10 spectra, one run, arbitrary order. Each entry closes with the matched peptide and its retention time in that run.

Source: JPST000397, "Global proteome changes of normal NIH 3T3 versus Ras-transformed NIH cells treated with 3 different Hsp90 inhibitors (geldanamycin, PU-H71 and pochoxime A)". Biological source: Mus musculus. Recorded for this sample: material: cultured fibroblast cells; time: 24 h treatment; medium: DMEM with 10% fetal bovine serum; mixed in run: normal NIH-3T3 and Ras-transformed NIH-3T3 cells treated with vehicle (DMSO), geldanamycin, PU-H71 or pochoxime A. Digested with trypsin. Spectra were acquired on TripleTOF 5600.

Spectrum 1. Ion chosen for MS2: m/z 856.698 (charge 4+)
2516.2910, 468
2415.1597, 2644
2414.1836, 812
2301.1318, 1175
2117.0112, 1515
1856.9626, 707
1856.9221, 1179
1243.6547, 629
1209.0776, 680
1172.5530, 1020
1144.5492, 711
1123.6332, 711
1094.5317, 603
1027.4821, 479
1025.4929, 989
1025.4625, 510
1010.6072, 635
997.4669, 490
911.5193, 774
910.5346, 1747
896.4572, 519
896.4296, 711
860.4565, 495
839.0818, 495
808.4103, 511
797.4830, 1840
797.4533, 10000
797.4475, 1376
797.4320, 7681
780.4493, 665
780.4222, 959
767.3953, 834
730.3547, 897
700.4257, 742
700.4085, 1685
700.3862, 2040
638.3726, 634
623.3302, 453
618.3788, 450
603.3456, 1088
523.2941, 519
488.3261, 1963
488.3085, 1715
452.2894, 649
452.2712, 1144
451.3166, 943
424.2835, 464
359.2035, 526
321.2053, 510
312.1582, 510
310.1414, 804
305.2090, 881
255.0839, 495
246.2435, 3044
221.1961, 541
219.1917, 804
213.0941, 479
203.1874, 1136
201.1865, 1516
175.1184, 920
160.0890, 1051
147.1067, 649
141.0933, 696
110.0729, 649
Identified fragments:
mz,ion
175.12,y1+
488.33,y4+
603.35,y5+
700.41,y6+
797.45,y7+
910.53,y8+
1123.63,y10+
452.29,b1+
638.37,b2+
767.40,b3+
896.46,b4+
1025.49,b5+
1172.55,b6+
1856.96,b9+
2117.01,b11+
1094.53,b12++
2301.13,b13+
2415.16,b14+
780.42,y7-NH3+
424.28,a1+
310.14,int PPD
110.07,imm. H
Top hit: (itraq8)-FWEEEFHK(itraq8)DMEALNVLPPDVLTR, 0.99
RT: 45.6 min

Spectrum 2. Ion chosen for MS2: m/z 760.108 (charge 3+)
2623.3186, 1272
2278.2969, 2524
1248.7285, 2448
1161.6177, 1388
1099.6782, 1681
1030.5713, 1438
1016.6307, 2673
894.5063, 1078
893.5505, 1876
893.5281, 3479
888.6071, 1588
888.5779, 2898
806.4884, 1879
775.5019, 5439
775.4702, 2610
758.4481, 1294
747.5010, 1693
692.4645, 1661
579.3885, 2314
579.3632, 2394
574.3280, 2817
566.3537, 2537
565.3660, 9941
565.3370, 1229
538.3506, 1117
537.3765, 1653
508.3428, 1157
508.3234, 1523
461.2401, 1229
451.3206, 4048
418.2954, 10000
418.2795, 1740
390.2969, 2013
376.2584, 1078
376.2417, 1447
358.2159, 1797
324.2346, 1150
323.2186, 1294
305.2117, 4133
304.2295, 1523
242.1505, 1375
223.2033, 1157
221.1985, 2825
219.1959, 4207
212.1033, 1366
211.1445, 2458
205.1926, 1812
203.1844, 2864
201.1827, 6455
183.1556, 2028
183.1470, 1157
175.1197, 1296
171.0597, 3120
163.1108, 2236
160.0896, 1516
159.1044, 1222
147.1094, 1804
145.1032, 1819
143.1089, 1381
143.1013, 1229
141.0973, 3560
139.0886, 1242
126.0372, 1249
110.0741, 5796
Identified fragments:
mz,ion
451.32,y1+
508.34,y2+
692.46,y4+
806.49,y5+
893.53,y6+
1161.62,y8+
418.30,b1+
565.37,b2+
775.50,b4+
888.58,b5+
1016.63,b6+
1248.73,b8+
1099.68,b7-H2O+
390.30,a1+
537.38,a2+
747.50,a4+
242.15,int LAG
110.07,imm. H
305.21,tag ion
Top hit: (itraq8)-LFPLIQTMHSNLAGK(itraq8), 0.99
RT: 40.4 min

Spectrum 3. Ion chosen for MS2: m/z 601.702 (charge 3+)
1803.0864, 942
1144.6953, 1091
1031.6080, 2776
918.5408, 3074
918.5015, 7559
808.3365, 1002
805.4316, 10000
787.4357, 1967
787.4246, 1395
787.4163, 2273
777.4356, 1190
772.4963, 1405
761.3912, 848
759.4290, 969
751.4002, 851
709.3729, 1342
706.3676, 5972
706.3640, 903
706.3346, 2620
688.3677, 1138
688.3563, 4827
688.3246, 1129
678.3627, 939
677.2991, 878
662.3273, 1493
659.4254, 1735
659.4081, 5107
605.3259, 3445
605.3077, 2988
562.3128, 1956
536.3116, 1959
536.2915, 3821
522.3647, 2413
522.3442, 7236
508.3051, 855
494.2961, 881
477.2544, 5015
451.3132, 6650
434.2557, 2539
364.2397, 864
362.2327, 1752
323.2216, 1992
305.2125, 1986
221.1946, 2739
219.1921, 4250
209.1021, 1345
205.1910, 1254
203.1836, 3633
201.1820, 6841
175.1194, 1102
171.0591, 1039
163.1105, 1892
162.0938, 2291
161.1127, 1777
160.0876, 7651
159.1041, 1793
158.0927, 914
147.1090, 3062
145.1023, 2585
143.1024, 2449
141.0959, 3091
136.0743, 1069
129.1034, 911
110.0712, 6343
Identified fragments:
mz,ion
451.31,y1+
522.36,y2+
659.41,y3+
772.50,y4+
362.23,b1+
477.25,b2+
605.33,b3+
706.37,b4+
805.43,b5+
918.50,b6+
1031.61,b7+
1144.70,b8+
688.36,b4-H2O+
787.42,b5-H2O+
777.44,a5+
1803.09,parent+
110.07,imm. H
305.21,tag ion
Top hit: (itraq8)-GDQTVLILHAK(itraq8), 0.99
RT: 22.3 min

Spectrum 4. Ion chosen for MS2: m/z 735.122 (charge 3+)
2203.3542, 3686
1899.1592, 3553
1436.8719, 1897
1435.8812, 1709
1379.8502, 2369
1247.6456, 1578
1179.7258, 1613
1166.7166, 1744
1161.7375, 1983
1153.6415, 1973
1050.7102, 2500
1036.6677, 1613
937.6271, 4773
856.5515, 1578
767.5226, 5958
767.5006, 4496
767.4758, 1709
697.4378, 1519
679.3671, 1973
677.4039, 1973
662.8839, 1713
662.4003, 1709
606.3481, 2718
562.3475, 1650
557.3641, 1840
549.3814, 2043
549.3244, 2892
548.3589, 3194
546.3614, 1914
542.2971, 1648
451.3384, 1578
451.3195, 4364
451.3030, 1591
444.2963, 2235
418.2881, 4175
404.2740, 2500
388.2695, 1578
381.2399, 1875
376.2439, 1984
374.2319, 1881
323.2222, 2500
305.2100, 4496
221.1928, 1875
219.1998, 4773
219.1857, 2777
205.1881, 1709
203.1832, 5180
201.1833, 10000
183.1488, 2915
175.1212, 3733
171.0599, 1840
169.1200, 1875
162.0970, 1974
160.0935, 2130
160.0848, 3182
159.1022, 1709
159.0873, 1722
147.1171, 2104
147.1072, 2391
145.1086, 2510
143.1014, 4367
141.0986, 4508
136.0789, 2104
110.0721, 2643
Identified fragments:
mz,ion
175.12,y1+
444.30,y4+
767.52,y7+
937.63,y9+
1050.71,y10+
1379.85,y13+
662.40,b7++
1436.87,b8+
767.48,b9++
1161.74,y11-H2O+
404.27,b2-NH3++
1899.16,b13-NH3+
Top hit: (itraq8)-SK(itraq8)AEELGLPILGVLR, 0.99
RT: 40.5 min

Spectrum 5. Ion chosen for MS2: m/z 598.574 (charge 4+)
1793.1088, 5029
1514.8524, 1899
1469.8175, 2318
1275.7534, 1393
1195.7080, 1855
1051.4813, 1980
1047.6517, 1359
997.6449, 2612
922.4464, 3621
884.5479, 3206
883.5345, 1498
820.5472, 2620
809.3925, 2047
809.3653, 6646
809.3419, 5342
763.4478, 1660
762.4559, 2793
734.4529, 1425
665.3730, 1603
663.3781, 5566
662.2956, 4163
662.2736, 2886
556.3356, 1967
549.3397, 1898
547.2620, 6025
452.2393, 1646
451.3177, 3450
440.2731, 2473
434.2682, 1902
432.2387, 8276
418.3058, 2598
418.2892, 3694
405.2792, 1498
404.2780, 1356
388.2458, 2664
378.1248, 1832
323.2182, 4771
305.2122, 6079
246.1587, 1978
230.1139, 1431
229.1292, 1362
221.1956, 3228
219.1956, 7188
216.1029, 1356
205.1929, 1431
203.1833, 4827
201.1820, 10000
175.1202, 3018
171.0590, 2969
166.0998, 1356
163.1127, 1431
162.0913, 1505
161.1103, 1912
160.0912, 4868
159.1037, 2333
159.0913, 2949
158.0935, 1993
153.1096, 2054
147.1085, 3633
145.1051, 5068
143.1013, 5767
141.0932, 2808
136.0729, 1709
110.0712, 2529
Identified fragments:
mz,ion
175.12,y1+
246.16,y2+
432.24,y3+
547.26,y4+
662.30,y5+
809.37,y6+
922.45,y7+
1051.48,y8+
452.24,b1+
884.55,b2+
997.64,b3+
556.34,b4++
1469.82,b7+
158.09,y1-NH3+
229.13,y2-NH3+
434.27,b2-NH3++
1195.71,b5-NH3+
159.09,imm. W
305.21,tag ion
Top hit: (itraq8)-M(ox)K(itraq8)LNTQEIFDDWAR, 0.99
RT: 34.0 min

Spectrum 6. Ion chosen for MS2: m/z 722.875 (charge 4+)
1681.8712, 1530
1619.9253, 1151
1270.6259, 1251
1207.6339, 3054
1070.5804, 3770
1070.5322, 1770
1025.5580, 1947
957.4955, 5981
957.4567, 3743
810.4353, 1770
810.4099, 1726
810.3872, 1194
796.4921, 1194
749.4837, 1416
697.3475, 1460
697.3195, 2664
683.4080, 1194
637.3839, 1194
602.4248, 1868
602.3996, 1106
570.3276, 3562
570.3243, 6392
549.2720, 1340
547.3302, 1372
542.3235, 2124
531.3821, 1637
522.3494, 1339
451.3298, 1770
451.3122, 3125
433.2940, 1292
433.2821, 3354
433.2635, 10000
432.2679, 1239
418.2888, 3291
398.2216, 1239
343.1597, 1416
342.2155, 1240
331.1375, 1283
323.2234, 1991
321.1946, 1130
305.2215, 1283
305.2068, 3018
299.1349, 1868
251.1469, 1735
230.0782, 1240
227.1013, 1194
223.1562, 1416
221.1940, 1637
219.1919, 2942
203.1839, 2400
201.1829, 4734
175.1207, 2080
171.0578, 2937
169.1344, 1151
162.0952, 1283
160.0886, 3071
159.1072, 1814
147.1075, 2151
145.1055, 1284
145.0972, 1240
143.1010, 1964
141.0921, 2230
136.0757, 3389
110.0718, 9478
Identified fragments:
mz,ion
175.12,y1+
697.32,y6+
810.41,y7+
957.50,y8+
1070.58,y9+
1207.63,y10+
433.26,b1+
570.33,b2+
683.41,b3+
342.22,b3++
796.49,b4+
1025.56,b6+
1681.87,b12+
299.13,int NPS
343.16,int LND
398.22,int HLF
110.07,imm. H
136.08,imm. Y
Top hit: (itraq8)-QHILNDMNPSNLHLFISAYNSR, 0.99
RT: 37.3 min

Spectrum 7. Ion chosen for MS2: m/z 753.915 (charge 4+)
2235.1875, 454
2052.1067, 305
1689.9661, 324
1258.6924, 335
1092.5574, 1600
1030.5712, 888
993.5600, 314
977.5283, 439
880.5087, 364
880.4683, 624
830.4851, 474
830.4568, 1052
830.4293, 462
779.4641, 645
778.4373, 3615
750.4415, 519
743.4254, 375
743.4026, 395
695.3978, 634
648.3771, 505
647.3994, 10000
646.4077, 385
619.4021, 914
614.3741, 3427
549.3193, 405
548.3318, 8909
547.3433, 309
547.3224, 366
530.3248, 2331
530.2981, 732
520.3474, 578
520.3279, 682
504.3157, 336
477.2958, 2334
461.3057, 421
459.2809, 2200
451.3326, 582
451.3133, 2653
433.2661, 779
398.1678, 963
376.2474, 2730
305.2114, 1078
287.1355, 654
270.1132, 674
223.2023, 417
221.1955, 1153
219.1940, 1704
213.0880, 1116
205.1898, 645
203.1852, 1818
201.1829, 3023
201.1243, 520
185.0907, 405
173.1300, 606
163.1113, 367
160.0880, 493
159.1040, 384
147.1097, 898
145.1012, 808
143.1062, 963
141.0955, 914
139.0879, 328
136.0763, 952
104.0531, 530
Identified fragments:
mz,ion
451.31,y1+
614.37,y2+
743.43,y3+
830.46,y4+
1030.57,y6+
1258.69,y8+
2235.19,y14+
376.25,b1+
477.30,b2+
548.33,b3+
647.40,b4+
778.44,b5+
459.28,b2-H2O+
530.32,b3-H2O+
2052.11,b14-H2O+
520.35,a3+
619.40,a4+
750.44,a5+
185.09,int PD-CO
201.12,int IS
213.09,int PD
398.17,int PDGQ
695.40,int FK(itraq8)D
977.53,int PDGQFK(itraq8)
104.05,imm. M
136.08,imm. Y
305.21,tag ion
Top hit: (itraq8)-ATAVMPDGQFK(itraq8)DISLSEYK(itraq8), 0.99
RT: 31.5 min

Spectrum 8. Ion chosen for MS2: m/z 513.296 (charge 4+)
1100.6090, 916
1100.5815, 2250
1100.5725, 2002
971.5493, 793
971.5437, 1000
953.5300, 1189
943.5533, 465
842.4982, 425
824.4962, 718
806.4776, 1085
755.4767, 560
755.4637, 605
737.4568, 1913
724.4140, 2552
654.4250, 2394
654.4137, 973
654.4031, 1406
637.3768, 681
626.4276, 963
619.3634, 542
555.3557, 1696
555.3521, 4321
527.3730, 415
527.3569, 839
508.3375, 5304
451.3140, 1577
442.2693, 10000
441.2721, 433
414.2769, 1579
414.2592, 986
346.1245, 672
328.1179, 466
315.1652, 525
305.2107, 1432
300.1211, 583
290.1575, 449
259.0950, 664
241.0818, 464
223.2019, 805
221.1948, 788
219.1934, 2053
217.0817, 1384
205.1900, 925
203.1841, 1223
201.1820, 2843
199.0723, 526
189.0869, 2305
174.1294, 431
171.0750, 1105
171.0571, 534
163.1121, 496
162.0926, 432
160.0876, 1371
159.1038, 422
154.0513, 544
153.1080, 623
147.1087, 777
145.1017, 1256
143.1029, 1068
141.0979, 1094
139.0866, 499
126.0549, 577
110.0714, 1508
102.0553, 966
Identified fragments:
mz,ion
451.31,y1+
508.34,y2+
637.38,y3+
724.41,y4+
442.27,b1+
555.36,b2+
654.43,b3+
755.48,b4+
842.50,b5+
971.54,b6+
1100.58,b7+
619.36,y3-H2O+
737.46,b4-H2O+
824.50,b5-H2O+
953.53,b6-H2O+
414.28,a1+
527.36,a2+
626.43,a3+
943.55,a6+
171.08,int TS-H2O
189.09,int TS
199.07,int SE-H2O
217.08,int SE
346.12,int SEE
102.06,imm. E
110.07,imm. H
305.21,tag ion
Top hit: (itraq8)-HLVTSEELISEGK(itraq8), 0.99
RT: 22.9 min

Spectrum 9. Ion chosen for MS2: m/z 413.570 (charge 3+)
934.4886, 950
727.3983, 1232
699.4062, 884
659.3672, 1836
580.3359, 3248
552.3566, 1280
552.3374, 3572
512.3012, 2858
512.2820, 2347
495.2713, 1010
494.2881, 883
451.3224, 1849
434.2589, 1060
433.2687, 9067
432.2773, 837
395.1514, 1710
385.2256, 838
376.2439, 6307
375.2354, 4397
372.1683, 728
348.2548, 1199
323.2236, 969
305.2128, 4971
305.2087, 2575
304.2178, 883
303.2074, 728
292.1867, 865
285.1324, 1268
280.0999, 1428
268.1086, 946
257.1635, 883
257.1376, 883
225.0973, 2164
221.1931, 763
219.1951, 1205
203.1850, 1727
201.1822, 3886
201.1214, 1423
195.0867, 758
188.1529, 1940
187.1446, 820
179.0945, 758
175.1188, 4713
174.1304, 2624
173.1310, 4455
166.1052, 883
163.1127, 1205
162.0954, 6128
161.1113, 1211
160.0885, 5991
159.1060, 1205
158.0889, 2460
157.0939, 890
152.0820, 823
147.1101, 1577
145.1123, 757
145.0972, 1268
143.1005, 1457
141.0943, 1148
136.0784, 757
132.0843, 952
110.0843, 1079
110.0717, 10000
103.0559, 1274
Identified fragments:
mz,ion
175.12,y1+
375.24,y3+
512.30,y4+
659.37,y5+
376.24,b1+
433.27,b2+
580.34,b3+
727.40,b4+
494.29,y4-H2O+
495.27,y4-NH3+
348.25,a1+
552.34,a3+
699.41,a4+
372.17,int FHS
110.07,imm. H
305.21,tag ion
Top hit: (itraq8)-AGFFHSIR, 0.99
RT: 23.9 min

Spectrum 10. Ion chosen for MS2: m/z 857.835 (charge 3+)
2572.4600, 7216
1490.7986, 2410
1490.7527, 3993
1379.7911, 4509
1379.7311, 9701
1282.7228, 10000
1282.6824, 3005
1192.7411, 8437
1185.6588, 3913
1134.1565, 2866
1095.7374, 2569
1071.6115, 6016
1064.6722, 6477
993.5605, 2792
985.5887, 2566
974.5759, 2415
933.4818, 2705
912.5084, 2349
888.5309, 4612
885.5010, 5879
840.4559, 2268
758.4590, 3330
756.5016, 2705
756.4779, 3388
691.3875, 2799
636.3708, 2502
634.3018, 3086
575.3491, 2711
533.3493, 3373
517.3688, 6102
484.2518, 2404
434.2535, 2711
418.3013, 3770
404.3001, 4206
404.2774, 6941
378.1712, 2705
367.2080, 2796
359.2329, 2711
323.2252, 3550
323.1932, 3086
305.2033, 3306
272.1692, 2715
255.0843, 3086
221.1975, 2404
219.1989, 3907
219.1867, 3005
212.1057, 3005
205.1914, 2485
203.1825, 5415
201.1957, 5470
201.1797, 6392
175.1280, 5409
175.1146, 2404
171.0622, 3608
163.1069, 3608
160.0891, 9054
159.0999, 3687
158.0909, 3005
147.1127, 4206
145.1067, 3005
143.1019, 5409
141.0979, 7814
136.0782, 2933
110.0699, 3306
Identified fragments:
mz,ion
756.48,y7+
885.50,y8+
1071.61,y10+
1185.66,y11+
1282.72,y12+
1379.79,y13+
404.28,b1+
517.37,b2+
1064.67,b4+
1192.74,b5+
993.56,b13++
158.09,y1-NH3+
434.25,y8-H2O++
1490.80,y14-NH3+
1134.16,b16-NH3++
Top hit: (itraq8)-VLK(itraq8)DQPPNSVEGLLNALR, 0.99
RT: 40.4 min